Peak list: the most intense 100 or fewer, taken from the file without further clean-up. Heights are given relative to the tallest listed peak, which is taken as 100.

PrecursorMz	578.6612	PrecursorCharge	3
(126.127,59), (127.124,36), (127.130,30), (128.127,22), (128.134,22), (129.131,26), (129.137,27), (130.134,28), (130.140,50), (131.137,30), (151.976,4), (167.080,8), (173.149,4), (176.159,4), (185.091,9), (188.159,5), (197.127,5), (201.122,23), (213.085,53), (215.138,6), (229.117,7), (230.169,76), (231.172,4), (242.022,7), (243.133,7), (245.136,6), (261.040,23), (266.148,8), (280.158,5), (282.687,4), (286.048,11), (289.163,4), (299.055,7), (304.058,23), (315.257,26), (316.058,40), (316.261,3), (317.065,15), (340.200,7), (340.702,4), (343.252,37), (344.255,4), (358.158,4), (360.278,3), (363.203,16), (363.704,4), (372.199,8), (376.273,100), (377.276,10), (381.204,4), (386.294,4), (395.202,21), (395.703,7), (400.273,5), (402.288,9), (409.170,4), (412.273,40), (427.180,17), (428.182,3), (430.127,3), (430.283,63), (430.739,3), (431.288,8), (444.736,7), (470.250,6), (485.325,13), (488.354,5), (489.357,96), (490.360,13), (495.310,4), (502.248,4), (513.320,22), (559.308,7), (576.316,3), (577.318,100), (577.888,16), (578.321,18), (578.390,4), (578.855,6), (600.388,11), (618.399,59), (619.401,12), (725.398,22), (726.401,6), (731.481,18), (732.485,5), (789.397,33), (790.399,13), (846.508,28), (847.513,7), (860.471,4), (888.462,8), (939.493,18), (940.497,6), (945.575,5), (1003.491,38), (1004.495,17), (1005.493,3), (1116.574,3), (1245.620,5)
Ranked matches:
1. [+229.1629]-ISM[+15.9949]PDVDLELK[+229.1629] - 0.99
Mods: a TMT 6/10/11-plex tag on the N-terminus, oxidation on M3 and a TMT 6/10/11-plex tag on K11
Molecular formula: C71[13C]8H134N14[15N]2O24S
Intensity explained: 74%
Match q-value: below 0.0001
Measured neutral mass: 1732.962 Da
Explained peaks: 376.27: y1 | 489.36: y2 | 618.40: y3 | 731.48: y4 | 846.51: y5 | 945.58: y6 | 343.25: b1 | 430.28: b2 | 789.40: b5 | 888.46: b6 | 1003.49: b7 | 1116.57: b8 | 1245.62: b9 | 600.39: y3-H2O | 412.27: b2-H2O | 513.32: b3-CH4SO | 559.31: b3-H2O | 725.40: b5-CH4SO | 939.49: b7-CH4SO | 315.26: a1 | 402.29: a2 | 860.47: a6 | 185.09: int. PD-CO | 201.12: int. DL-CO | 213.09: int. PD | 215.14: int. LE-CO | 229.12: int. DL | 243.13: int. LE | 358.16: int. DLE | 427.18: int. PDVD | 230.17: cleaved tag | 126.13: reporter | 127.12: reporter | 127.13: reporter | 128.13: reporter | 128.13: reporter | 129.13: reporter | 129.14: reporter | 130.13: reporter | 130.14: reporter | 131.14: reporter | 231.17: cleaved tag isotope | 316.26: a1 isotope | 344.26: b1 isotope | 377.28: y1 isotope | 428.18: int. PDVD isotope | 431.29: b2 isotope | 490.36: y2 isotope | 619.40: y3 isotope | 726.40: b5-CH4SO isotope | 732.49: y4 isotope | 790.40: b5 isotope | 847.51: y5 isotope | 940.50: b7-CH4SO isotope | 1004.50: b7 isotope | 1005.49: b7 2nd isotope

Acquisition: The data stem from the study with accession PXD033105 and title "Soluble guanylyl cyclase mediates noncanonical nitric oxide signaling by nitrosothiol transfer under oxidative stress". The study's record names Mus musculus and Rattus norvegicus. Proteolytic enzyme: trypsin. Source instrument: Q Exactive HF.